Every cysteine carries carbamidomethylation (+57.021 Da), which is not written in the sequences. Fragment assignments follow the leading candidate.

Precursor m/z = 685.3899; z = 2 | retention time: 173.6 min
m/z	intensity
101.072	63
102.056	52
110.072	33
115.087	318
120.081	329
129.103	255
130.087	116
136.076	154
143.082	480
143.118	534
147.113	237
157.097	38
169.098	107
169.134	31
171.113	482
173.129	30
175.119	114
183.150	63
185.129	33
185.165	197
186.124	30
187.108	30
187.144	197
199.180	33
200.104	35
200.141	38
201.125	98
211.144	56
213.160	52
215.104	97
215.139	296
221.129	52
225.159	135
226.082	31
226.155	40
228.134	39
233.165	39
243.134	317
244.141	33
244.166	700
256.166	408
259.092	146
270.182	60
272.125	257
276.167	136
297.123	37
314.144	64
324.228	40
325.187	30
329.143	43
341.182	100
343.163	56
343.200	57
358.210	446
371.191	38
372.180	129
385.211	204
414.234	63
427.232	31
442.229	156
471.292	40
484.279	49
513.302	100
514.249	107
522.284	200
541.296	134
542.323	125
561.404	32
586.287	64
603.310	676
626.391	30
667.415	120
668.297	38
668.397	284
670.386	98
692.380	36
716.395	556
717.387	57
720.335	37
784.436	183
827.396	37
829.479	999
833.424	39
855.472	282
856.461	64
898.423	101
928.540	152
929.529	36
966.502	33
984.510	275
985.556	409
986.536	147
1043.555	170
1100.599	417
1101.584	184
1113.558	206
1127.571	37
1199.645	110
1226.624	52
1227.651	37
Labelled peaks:
102.06	immonium E
143.12	a2
171.11	b2
175.12	y1
270.18	b3
272.13	internal-VN(+0.98)G
276.17	y2
324.23	internal-ILP
371.19	internal-VN(+0.98)GV
385.21	b4
414.23	a5
442.23	b5
484.28	y9-H2O^2+
513.30	a6
541.30	b6
586.29	y5-NH3
603.31	y5
716.40	y6
829.48	y7
928.54	y8
1100.60	y10
Leading candidate: GIVN(+0.98)GVILPTETR
Estimated confidence: 99%
Elemental formula: C60H104N16O20 | Calculated mass: 1368.7613 Da | Precursor mass error: +2.9 ppm | Share of listed intensity explained: 35% | Organism: Homo sapiens | Measured neutral mass: 1368.765 Da

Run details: Taxonomy: Homo sapiens. Recorded for this sample: material: cell line; strain: IGROV1CP. Proteins were digested with trypsin. For these spectra the fragmentation method was HCD.